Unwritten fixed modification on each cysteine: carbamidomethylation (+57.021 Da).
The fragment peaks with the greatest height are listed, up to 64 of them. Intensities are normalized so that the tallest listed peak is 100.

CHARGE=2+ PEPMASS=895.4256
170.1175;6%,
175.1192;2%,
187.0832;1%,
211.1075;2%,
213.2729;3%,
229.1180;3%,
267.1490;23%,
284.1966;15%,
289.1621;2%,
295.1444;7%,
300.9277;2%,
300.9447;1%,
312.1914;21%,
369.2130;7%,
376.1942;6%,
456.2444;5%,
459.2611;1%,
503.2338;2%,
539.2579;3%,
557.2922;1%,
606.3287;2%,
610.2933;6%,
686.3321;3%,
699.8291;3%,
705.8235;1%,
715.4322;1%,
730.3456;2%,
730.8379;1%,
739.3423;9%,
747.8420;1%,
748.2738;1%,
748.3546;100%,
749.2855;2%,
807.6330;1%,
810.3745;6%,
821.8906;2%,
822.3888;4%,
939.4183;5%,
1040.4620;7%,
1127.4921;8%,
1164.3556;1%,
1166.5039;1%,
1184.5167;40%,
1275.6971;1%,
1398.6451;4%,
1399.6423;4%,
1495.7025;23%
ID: FFPK[+86.0368]GSTEAEAYSGGR 90%
Mods: hydroxyisobutyrylation on K4
Formula: C80H116N20O27
Precursor mass error: +2.7 ppm
Share of listed intensity explained: 91%
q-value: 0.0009
Measured neutral mass: 1788.837 Da
Stretches of unproven order: none
Annotated peaks: 175.1192 = y1; 289.1621 = y3; 376.1942 = y4; 539.2579 = y5; 610.2933 = y6; 739.3423 = y7; 810.3745 = y8; 939.4183 = y9; 1040.4620 = y10; 1127.4921 = y11; 1184.5167 = y12; 1398.6451 = y13; 699.8291 = y13^2; 1495.7025 = y14; 748.3546 = y14^2; 821.8906 = y15^2; 295.1444 = b2; 606.3287 = b4; 1166.5039 = y12-H2O; 267.1490 = a2; 284.1966 = int. PK[+86.0368]-CO; 312.1914 = int. PK[+86.0368]; 369.2130 = int. PK[+86.0368]G; 456.2444 = int. PK[+86.0368]GS; 459.2611 = int. FPK[+86.0368]; 557.2922 = int. PK[+86.0368]GST; 686.3321 = int. PK[+86.0368]GSTE; 822.3888 = y15^2 isotope; 1399.6423 = y13 isotope

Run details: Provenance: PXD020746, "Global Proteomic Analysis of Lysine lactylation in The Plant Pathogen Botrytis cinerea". Experimental condition: organism: Botrytis cinerea; strain: B05.10; material: mycelium; genotype: wild type; medium: YEPD; extract: anti-lactyllysine enriched tryptic peptides. Digestion: trypsin. Acquired on Q Exactive HF with HCD.